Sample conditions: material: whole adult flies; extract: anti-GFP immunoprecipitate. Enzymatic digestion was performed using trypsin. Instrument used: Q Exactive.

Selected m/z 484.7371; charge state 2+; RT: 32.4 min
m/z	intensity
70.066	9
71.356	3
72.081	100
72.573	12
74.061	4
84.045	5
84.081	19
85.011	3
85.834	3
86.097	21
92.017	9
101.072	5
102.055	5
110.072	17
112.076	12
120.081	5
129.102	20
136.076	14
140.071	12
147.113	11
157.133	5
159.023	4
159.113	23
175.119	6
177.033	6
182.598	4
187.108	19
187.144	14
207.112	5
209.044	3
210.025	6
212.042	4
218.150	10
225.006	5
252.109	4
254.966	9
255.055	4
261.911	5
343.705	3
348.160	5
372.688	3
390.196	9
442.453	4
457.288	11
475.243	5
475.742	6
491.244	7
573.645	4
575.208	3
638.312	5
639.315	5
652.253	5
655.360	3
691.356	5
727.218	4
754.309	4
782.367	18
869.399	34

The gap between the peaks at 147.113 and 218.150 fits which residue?
The gap comes to 71.037. The residue that fits is alanine (A), residue mass 71.037.

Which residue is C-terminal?
K = lysine.

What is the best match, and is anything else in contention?
1. VSGSFTGDAK: very high

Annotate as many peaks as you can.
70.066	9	none
71.356	3	none
72.081	100	Imm-V
72.573	12	none
74.061	4	Imm-T
84.045	5	none
84.081	19	Imm-K-NH3
85.011	3	none
85.834	3	none
86.097	21	none
92.017	9	none
101.072	5	none
102.055	5	none
110.072	17	none
112.076	12	none
120.081	5	Imm-F
129.102	20	y1-H2O+
136.076	14	none
140.071	12	none
147.113	11	y1+
157.133	5	none
159.023	4	none
159.113	23	a2+
175.119	6	none
177.033	6	none
182.598	4	none
187.108	19	b2+
187.144	14	none
207.112	5	none
209.044	3	none
210.025	6	none
212.042	4	none
218.150	10	y2+
225.006	5	none
252.109	4	none
254.966	9	none
255.055	4	none
261.911	5	none
343.705	3	none
348.160	5	none
372.688	3	none
390.196	9	y4+
442.453	4	none
457.288	11	none
475.243	5	none
475.742	6	none
491.244	7	y5+
573.645	4	none
575.208	3	none
638.312	5	y6+
639.315	5	none
652.253	5	none
655.360	3	none
691.356	5	none
727.218	4	none
754.309	4	none
782.367	18	y8+
869.399	34	y9+

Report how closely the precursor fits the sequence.
Theoretical m/z 484.7378; mass error -1.5 ppm.